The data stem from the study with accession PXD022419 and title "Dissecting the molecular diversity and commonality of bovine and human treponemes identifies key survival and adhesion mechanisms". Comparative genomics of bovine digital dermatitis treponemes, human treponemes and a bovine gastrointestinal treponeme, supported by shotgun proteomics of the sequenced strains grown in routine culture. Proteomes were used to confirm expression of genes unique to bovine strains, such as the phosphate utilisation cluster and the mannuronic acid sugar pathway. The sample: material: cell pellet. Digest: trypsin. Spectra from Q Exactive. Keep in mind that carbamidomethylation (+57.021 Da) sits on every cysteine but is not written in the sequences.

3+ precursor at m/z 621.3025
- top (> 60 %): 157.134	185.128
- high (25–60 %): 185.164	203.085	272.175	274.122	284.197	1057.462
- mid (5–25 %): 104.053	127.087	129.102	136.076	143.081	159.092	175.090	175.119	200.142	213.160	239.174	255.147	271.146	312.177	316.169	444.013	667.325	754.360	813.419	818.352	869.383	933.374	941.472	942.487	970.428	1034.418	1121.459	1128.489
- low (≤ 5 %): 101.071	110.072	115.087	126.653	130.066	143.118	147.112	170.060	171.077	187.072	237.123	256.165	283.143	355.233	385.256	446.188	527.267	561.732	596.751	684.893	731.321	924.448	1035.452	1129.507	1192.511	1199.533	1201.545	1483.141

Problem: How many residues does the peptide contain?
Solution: Number of residues: 18.

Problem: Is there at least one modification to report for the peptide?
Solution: Yes, report oxidation on M14.

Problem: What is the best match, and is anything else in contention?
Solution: ALVLAMAASTDSGM(+15.99)NTHR (0.99)

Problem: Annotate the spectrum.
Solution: b(2) = 185.128 | a(2) = 157.134 | internal AM = 203.085 | b(3) = 284.197 | y(10)-CH4SO = 1057.462 | internal AMA = 274.122 | internal LV-CO = 185.164 | internal AM-CO = 175.090 | y(1) = 175.119 | y(7)-CH4SO = 754.360 | y(10) = 1121.459 | internal LV = 213.160 | imm(M) = 104.053 | y(7) = 818.352 | y(9)-CH4SO = 970.428 | y(8) = 933.374 | y(8)-CH4SO = 869.383 | internal AA = 143.081 | y(6)-CH4SO = 667.325 | y(2) = 312.177 | y(9) = 1034.418 | internal LAM = 316.169 | y(12)-CH4SO = 1199.533 | imm(H) = 110.072 | y(11)^2 = 596.751 | y(6) = 731.321 | internal AA-CO = 115.087 | y(11) = 1192.511 | y(4) = 527.267